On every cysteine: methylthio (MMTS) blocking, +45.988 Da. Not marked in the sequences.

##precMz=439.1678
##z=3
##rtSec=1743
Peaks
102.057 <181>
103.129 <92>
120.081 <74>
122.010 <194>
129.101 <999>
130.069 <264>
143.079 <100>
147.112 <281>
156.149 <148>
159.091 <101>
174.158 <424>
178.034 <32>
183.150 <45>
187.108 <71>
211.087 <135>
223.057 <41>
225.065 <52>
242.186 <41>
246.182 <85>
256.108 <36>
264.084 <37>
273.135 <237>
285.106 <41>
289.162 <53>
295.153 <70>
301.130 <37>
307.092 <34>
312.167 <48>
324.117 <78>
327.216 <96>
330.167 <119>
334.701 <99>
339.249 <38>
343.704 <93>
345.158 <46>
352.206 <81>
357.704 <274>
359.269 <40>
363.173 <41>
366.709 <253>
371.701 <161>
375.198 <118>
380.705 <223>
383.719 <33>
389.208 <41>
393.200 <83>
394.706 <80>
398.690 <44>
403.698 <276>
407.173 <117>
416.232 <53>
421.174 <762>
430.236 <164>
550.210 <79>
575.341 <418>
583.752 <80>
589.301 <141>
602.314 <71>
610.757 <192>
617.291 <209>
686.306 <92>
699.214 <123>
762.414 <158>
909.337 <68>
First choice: CTRPICEPCR (confidence 99%)
Mods: only the fixed ones
Elemental formula: C49H86N16O14S6
Calculated monoisotopic mass: 1314.4834 Da
Matched intensity: 22%
Bonds covered: 6 of 9
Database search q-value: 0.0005
Observed mass: 1314.482 Da
Explained peaks: {"421.174": "y3", "617.291": "b5", "122.010": "a1", "102.057": "E immonium", "211.087": "y3^2+", "699.214": "y5", "583.752": "y9^2+", "550.210": "y4", "324.117": "y2", "909.337": "y7", "223.057": "a2", "307.092": "y2-NH3"}

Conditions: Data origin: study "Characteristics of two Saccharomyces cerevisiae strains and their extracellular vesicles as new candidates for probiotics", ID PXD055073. Derived from Saccharomyces cerevisiae. Conditions of this sample: material: extracellular vesicles. Digestion enzyme: trypsin. Instrument for these spectra: Q Exactive.